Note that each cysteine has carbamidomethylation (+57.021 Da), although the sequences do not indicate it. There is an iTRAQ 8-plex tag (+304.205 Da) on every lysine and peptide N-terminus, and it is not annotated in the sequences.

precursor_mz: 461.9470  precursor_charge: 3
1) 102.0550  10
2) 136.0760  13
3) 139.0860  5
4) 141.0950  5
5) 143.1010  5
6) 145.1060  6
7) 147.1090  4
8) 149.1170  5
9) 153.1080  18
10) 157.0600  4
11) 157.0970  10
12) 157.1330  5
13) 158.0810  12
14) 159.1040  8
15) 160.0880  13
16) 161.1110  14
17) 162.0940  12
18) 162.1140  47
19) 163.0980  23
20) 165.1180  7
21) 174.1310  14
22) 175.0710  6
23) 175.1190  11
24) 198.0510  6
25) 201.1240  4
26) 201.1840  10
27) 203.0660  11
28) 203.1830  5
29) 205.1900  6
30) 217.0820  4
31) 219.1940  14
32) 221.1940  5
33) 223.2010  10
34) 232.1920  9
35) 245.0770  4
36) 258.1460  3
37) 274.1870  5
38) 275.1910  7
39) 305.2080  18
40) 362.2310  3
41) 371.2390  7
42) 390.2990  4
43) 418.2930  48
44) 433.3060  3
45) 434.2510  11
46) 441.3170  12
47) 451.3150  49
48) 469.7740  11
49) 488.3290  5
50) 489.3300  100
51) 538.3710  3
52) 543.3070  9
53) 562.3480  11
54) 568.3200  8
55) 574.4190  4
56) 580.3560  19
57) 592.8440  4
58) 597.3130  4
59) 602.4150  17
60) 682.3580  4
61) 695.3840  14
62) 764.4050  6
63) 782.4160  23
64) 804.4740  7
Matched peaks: E immonium (102.0550) | whole tag (305.2080) | a1 (390.2990) | b1 (418.2930) | y1-H2O (433.3060) | y1 (451.3150) | b2 (489.3300) | y2-H2O (562.3480) | a3 (574.4190) | y2 (580.3560) | b3 (602.4150) | y3 (695.3840) | y4-H2O (764.4050) | y4 (782.4160) | b5 (804.4740)
Putative IDs:
1. LAISDEK (prob. 99%)
Calculated monoisotopic mass: 1382.8231 Da
Intensity explained: 43%
Bond coverage: 6 of 6
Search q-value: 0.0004
From protein: S1 motif domain-containing protein (PTTT1_LOCUS52902, A0A8J9X8M4)
Position in protein: 163-169
Taxon: Phaeodactylum tricornutum
Neutral mass: 1382.819 Da

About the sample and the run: Source species: Phaeodactylum tricornutum. Recorded for this sample: material: cells. Proteins were digested with trypsin. What were the spectra measured on? LTQ Orbitrap Velos.